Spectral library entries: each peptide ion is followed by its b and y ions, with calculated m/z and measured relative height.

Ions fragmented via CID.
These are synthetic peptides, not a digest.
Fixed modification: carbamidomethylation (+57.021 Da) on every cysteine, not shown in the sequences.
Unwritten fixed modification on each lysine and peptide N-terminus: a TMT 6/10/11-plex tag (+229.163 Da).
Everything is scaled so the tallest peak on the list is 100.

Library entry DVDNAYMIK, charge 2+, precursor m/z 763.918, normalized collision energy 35
345.197 22 "b(1)"; 376.276 44 "y(1)"; 444.266 9 "b(2)"; 489.360 25 "y(2)"; 542.289 2 "y(7)^2"; 559.292 100 "b(3)"; 620.400 28 "y(3)"; 673.335 18 "b(4)"; 744.373 25 "b(5)"; 783.464 29 "y(4)";
854.501 24 "y(5)"; 907.436 31 "b(6)"; 968.544 98 "y(6)"; 1038.476 35 "b(7)"; 1083.571 24 "y(7)"; 1151.560 35 "b(8)"; 1182.639 16 "y(8)"

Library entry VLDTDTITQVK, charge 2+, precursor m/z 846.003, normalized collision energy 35
329.239 21 "b(1)"; 376.276 34 "y(1)"; 442.323 16 "b(2)"; 459.795 3 "y(6)^2"; 475.344 18 "y(2)"; 557.350 100 "b(3)"; 603.403 13 "y(3)"; 658.397 7 "b(4)"; 704.450 47 "y(4)"; 773.424 74 "b(5)";
817.534 11 "y(5)"; 874.472 19 "b(6)"; 918.582 67 "y(6)"; 987.556 20 "b(7)"; 1033.609 12 "y(7)"; 1088.604 9 "b(8)"; 1134.657 82 "y(8)"; 1216.662 13 "b(9)"; 1249.684 24 "y(9)"; 1315.731 20 "b(10)";
1362.768 30 "y(10)"

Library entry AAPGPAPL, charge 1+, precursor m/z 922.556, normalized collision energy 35
301.207 6 "b(1)"; 372.244 28 "b(2)"; 397.245 4 "y(4)"; 454.266 2 "y(5)"; 469.297 3 "b(3)"; 526.319 11 "b(4)"; 551.319 100 "y(6)"; 622.356 33 "y(7)"; 623.371 4 "b(5)"; 694.409 65 "b(6)";
791.461 3 "b(7)"

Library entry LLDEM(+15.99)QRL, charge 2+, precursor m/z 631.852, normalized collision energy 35
343.254 9 "b(1)"; 563.297 9 "y(4)"; 566.305 27 "b(7)^2"; 571.365 100 "b(3)"; 692.340 55 "y(5)"; 700.408 18 "b(4)"; 920.451 9 "y(7)"

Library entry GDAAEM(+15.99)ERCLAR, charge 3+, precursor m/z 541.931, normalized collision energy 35
338.190 67 "y(5)^2"; 402.219 100 "b(2)"; 473.256 33 "b(3)"; 476.229 67 "y(7)^2"; 519.271 33 "y(4)"; 611.787 100 "y(10)^2"; 673.335 67 "b(5)"; 689.818 33 "b(10)^2"; 725.337 67 "b(11)^2"